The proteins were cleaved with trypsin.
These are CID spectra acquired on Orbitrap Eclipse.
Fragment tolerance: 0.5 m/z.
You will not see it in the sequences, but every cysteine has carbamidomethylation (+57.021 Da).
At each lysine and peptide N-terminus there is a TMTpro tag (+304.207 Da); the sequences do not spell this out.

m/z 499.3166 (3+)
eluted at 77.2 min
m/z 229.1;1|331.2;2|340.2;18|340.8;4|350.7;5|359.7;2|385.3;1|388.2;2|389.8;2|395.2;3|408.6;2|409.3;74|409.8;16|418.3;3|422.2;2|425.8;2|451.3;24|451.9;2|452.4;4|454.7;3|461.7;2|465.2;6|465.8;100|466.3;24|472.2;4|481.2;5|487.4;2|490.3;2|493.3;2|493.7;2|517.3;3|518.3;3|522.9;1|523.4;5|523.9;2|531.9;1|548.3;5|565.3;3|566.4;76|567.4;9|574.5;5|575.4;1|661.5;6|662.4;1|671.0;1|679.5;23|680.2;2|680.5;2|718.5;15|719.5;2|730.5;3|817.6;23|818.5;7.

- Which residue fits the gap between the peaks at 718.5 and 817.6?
  The observed gap, 99.1, agrees with the residue mass of valine (V), 99.1.

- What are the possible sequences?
  #1 GLVSGVLDK | 0.99

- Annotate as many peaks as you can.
  340.2 is y3 2+; 359.7 is b5 2+; 409.3 is b6 2+; 418.3 is y5 2+; 451.3 is y1; 465.8 is b7 2+; 523.4 is b8 2+; 548.3 is y2-H2O; 566.4 is y2; 567.4 is y2 isotope; 574.5 is b3; 575.4 is b3 isotope; 679.5 is y3; 718.5 is b5; 719.5 is b5 isotope; 817.6 is b6

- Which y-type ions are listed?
  y1, y2, y3 and y5.

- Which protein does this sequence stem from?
  Enoyl-CoA hydratase / 3-hydroxyacyl-CoA dehydrogenase / 3-hydroxybutyryl-CoA epimerase (KY5_6197c, A0A291QIE8), residues 406 to 414.

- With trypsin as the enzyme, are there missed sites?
  Count: 0.

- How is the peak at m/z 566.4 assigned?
  Identity of m/z 566.4: y2 - the last 2 residues (DK), charge 1+.